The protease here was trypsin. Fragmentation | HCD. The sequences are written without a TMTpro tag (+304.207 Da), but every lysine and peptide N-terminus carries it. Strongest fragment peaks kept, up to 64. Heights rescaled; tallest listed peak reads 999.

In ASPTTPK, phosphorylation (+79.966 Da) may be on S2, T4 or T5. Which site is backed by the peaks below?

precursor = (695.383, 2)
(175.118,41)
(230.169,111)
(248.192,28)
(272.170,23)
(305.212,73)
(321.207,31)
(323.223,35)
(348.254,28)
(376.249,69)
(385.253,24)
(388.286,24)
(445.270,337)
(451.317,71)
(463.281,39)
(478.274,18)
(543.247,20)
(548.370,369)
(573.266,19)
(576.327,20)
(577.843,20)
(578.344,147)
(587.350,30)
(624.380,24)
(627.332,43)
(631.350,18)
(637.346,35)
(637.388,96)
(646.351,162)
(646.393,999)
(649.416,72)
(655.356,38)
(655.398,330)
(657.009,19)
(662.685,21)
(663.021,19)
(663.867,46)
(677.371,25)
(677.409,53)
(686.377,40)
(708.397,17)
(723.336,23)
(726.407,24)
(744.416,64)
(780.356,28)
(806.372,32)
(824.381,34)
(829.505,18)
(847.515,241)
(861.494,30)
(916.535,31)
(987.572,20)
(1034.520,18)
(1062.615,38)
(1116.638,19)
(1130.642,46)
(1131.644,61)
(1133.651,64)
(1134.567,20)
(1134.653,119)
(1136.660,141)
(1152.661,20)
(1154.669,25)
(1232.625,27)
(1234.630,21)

The modification lies on S2, hence AS[+79.9663]PTTPK. Fits S2, not T4: b2 at 543.247 and y5 at 847.515. There is a fit between b2 at 543.247, y3 at 649.416 and y5 at 847.515 and S2, and none between b2 at 543.247, y3 at 649.416 and y5 at 847.515 and T5.

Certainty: 0.99
Fragment ions: 305.212 -> tag ion, 348.254 -> a1, 376.249 -> b1, 445.270 -> b2-H3PO4, 451.317 -> y1, 543.247 -> b2, 548.370 -> y2, 646.393 -> precursor-H3PO4++, 649.416 -> y3, 686.377 -> precursor-H2O++, 723.336 -> b4-H2O, 744.416 -> b5-H3PO4, 824.381 -> b5-H2O, 829.505 -> y5-H2O, 847.515 -> y5, 916.535 -> y6-H3PO4